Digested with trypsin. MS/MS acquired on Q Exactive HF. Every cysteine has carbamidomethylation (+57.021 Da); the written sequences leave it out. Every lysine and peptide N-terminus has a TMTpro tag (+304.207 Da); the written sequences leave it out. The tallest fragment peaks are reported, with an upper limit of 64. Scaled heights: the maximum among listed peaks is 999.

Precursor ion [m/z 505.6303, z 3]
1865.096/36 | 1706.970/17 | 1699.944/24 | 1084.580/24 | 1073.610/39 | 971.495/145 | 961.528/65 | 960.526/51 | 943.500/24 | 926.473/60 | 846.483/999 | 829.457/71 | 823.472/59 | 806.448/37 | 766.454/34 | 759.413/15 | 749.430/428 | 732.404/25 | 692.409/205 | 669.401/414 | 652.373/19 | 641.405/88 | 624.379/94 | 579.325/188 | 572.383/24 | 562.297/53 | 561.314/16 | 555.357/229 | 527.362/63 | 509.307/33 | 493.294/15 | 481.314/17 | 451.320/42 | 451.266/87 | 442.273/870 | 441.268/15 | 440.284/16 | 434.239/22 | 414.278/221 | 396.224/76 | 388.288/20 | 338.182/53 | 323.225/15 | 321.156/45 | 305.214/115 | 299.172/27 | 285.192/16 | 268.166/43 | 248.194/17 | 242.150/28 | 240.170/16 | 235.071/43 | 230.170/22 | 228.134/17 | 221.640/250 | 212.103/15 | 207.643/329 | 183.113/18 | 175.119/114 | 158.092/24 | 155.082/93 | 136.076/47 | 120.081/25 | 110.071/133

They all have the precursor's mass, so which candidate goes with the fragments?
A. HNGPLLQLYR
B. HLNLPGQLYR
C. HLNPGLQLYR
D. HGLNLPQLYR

C, i.e. HLNPGLQLYR. Matched ions (b and y): 9 for A, 11 for B, 15 for C and 7 for D.

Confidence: 99%
Peak labels: y1 +R (175.119), y2 +Y (338.182), y3 +L (451.266), y4 +Q (579.325), y5 +L (692.409), y6 +G (749.430), y7 +P (846.483), y8 +N (960.526), y9 +L (1073.610), b1 +H (442.273), b1^2+ (221.640), b2 +L (555.357), b3 +N (669.401), b4 +P (766.454), b5 +G (823.472), y1-NH3 (158.092), y2-NH3 (321.156), y3-NH3 (434.239), y4-H2O (561.314), y4-NH3 (562.297), y6-NH3 (732.404), y7-NH3 (829.457), y8-NH3 (943.500), b3-NH3 (652.373), b5-NH3 (806.448), a1 (414.278), a2 (527.362), a3 (641.405), int PG (155.082), int NP (212.103), int LN (228.134), int LQ (242.150), int PGL (268.166), int GLQ (299.172), int PGLQ (396.224), int PGLQL (509.307), Imm-H (110.071), Imm-Y (136.076), intact tag (305.214)